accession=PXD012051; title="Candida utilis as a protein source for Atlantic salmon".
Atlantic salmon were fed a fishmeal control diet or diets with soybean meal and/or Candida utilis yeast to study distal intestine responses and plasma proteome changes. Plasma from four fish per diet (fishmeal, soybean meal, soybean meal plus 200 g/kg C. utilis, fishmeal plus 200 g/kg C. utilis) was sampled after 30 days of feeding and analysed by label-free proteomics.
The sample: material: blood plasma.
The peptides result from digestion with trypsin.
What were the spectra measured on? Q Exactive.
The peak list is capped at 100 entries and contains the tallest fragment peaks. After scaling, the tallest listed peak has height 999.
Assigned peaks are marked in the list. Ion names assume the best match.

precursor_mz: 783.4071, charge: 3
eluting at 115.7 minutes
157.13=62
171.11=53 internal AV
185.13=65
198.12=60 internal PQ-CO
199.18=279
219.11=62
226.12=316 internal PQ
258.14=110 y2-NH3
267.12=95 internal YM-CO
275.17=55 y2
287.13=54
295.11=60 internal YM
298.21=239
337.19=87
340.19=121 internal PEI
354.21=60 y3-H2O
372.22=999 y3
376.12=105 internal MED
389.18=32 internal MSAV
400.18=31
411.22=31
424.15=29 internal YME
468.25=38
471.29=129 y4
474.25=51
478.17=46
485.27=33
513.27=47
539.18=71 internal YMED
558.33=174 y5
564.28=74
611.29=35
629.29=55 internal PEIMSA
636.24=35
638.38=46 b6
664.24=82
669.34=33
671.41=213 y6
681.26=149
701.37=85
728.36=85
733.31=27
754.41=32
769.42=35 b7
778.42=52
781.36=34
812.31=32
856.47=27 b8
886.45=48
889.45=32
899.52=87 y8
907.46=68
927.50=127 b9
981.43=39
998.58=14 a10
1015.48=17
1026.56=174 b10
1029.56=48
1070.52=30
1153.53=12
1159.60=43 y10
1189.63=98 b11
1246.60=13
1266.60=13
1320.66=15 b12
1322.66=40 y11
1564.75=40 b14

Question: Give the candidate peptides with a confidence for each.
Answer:
- AKVPEIMSAVYMEDILSVPQK, probability 90%

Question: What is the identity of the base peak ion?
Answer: m/z 372.22 is identified as y3, representing the last 3 residues (PQK), charge 1+.

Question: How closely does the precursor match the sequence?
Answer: Calculation gives m/z 783.4129, hence an error of -7.3 ppm.